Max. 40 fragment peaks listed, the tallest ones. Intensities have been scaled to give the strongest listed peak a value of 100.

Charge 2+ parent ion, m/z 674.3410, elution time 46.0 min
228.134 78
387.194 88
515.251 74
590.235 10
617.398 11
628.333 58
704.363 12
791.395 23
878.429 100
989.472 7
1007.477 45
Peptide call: LNLESYLQPDR (prob. 99%)
Mods: none
Molecular formula: C59H94N16O20
Error: -11.6 ppm
Cleavages seen: 6 of 10
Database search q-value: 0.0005
From protein: Laccase BP76 (A0A0S3AND7)
Position in protein: 23-33
Specificity: one end was not made by the enzyme
Residues the ladder does not order: L1-N2, L3-E4, P9-R11
Fragment annotation: 228.13 is b2; 387.19 is y3; 515.25 is y4; 628.33 is y5; 791.40 is y6; 878.43 is y7

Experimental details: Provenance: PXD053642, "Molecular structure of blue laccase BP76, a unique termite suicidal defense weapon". Sampled organism(s): Neocapritermes taracua. Sample conditions: material: purified blue laccase BP76 protein; extract: LysC and trypsin digest. The peptides come from proteins digested with trypsin. Instrument used: timsTOF SCP.